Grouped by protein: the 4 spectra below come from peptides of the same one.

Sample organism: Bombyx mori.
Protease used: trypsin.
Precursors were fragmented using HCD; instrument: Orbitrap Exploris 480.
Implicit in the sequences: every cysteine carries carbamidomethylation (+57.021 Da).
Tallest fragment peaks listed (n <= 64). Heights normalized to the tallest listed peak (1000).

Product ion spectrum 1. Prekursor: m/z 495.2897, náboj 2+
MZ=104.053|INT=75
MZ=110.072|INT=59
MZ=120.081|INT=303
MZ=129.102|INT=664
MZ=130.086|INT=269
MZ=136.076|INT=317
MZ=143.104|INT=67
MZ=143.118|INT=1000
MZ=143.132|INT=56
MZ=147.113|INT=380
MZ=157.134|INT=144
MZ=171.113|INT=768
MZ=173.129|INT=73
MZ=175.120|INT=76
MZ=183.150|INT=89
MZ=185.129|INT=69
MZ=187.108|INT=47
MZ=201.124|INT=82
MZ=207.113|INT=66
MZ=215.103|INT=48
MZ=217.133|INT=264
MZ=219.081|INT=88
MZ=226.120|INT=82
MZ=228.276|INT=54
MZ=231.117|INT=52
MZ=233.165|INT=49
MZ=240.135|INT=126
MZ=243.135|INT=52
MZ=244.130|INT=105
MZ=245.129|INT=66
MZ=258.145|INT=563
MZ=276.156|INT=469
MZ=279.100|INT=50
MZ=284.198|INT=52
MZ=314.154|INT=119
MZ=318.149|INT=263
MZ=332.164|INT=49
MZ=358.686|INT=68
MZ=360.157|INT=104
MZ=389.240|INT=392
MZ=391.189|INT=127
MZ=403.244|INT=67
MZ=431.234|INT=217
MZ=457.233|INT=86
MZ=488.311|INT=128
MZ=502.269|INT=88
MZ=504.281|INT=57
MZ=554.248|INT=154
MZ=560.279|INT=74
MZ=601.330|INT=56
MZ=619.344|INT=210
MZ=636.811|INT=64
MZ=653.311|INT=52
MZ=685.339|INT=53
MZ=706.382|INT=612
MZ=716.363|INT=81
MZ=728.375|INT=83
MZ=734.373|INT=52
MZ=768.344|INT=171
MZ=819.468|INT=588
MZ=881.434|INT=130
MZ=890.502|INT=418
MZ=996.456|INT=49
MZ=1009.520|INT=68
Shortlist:
1. VALSMVLEK: 99%
Explained peaks:
104.053  M immonium
129.102  y1-H2O
130.086  y1-NH3
143.118  a2
147.113  y1
157.134  int AL-CO
171.113  b2
173.129  int LS-CO
185.129  int AL
201.124  int LS
219.081  int SM
231.117  int MV
243.135  int LE
258.145  y2-H2O
276.156  y2
284.198  b3
314.154  int LSM-H2O
318.149  int SMV
332.164  int LSM
389.240  y3
431.234  int LSMV
488.311  y4
502.269  b5
619.344  y5
706.382  y6
819.468  y7
890.502  y8
Apparently also in the isolation window: LPFDKIDVYDEK [z=3] - y4 554.248, y5 653.311, y6 768.344, y8 1009.520

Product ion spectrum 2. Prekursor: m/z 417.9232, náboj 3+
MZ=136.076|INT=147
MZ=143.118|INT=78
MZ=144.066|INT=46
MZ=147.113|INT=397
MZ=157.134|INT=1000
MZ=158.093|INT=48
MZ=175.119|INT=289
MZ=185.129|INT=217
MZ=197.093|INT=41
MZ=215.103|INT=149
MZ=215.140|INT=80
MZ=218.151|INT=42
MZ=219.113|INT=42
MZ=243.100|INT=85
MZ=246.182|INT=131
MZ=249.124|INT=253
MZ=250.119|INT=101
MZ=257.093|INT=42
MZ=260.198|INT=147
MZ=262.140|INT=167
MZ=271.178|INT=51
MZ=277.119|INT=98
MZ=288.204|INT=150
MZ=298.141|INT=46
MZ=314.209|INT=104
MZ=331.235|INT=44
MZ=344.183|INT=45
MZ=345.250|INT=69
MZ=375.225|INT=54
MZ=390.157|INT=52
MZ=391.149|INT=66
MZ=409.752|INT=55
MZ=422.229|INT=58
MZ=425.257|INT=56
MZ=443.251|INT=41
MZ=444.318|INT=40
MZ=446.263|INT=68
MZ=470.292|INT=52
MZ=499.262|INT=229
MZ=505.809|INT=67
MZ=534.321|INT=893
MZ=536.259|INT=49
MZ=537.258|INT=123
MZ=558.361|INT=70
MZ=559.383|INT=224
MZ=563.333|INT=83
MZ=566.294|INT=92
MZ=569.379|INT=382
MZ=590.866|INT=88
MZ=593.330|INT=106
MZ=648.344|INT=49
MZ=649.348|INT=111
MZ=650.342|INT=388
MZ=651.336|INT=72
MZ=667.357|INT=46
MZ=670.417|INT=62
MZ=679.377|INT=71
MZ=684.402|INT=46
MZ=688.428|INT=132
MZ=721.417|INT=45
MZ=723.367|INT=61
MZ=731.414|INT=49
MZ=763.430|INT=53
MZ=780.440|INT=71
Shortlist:
1. ALGAVRDPALLR: 99%
Explained peaks:
157.134  a2
158.093  y1-NH3
175.119  y1
185.129  b2
271.178  y2-NH3
288.204  y2
470.292  y8 2+
505.809  y9 2+
534.321  y10 2+
569.379  y5
590.866  y11 2+
684.402  y6
780.440  b8

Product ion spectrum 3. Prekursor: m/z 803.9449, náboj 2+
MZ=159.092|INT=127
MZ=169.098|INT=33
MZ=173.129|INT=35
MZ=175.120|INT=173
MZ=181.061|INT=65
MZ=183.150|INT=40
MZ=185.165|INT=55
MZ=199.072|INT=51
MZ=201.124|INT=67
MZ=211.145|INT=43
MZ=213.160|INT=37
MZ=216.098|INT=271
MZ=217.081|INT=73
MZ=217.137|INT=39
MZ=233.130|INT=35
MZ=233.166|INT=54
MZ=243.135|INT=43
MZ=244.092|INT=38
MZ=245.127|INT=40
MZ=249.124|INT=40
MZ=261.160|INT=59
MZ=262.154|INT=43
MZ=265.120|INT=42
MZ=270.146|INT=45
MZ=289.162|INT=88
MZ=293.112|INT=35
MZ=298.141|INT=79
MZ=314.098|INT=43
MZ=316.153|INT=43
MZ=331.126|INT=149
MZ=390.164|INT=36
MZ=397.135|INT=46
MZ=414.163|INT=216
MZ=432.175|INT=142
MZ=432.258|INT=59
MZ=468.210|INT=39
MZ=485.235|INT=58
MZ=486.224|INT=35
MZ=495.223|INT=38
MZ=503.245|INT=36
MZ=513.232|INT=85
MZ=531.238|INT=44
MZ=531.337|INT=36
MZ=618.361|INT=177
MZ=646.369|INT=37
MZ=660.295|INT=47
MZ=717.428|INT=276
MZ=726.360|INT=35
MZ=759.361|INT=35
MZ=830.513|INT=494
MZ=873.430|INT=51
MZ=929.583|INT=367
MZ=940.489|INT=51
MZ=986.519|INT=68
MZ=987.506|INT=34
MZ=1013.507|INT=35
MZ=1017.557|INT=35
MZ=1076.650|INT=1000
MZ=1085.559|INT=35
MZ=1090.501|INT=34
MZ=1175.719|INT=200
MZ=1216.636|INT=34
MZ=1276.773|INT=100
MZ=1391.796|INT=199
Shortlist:
1. SQDTVFVIVSVAVSR: 99%
Explained peaks:
173.129  int TV-CO
175.120  y1
185.165  int VI-CO
199.072  b2-NH3
201.124  int TV
213.160  int VI
216.098  b2
217.081  int DT
244.092  int QD
245.127  y2-NH3
262.154  y2
298.141  int DTV-H2O
314.098  b3-NH3
316.153  int DTV
331.126  b3
414.163  b4-H2O
432.175  b4
432.258  y4
503.245  a5
513.232  b5-H2O
531.238  b5
618.361  y6
660.295  b6-H2O
717.428  y7
830.513  y8
873.430  b8-NH3
929.583  y9
1076.650  y10
1175.719  y11
1276.773  y12
1391.796  y13

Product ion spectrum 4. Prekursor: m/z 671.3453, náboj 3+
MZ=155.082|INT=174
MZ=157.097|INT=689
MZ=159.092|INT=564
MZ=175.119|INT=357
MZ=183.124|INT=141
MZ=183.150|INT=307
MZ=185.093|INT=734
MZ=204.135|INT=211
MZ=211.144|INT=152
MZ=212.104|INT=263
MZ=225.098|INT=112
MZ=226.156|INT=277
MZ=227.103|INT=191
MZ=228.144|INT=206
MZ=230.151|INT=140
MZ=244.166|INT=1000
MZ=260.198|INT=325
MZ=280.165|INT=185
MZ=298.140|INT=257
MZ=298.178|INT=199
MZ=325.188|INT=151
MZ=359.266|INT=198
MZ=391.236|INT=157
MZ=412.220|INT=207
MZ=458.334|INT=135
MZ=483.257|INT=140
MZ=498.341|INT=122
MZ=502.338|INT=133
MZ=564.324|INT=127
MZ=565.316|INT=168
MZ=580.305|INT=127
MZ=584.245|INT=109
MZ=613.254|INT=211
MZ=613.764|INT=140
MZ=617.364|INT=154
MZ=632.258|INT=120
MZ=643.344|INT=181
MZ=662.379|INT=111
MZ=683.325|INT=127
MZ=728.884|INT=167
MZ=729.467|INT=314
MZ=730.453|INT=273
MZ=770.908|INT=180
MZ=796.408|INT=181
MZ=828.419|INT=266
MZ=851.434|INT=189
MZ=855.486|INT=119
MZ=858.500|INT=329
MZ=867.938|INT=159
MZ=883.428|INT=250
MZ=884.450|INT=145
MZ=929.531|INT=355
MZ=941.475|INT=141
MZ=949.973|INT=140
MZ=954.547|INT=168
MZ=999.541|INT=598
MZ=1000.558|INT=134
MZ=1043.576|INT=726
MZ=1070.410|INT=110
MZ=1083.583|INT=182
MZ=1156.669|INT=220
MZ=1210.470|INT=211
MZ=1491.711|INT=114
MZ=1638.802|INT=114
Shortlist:
1. LGWDAEEKESHLDTLLR: 99%
Explained peaks:
159.092  W immonium
175.119  y1
502.338  y4
617.364  y5
730.453  y6
770.908  y13 2+
828.419  y14 2+
949.973  y16 2+
954.547  y8
1083.583  y9
1638.802  y14-NH3
Apparently also in the isolation window: SPINAEGVDVVLK [z=2] - b2 185.093, y2 260.198, b3 298.178, y3 359.266, b4 412.220, y4 458.334, b5 483.257, y8 858.500, y9 929.531, y10 1043.576, y11 1156.669

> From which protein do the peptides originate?
Aminopeptidase (101743240, I3VR81).

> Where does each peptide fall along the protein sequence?
VALSMVLEK (587-595), LGWDAEEKESHLDTLLR (722-738), ALGAVRDPALLR (814-825), SQDTVFVIVSVAVSR (838-852).

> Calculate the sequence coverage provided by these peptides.
The coverage comes to 53 of 944 residues, or 6%.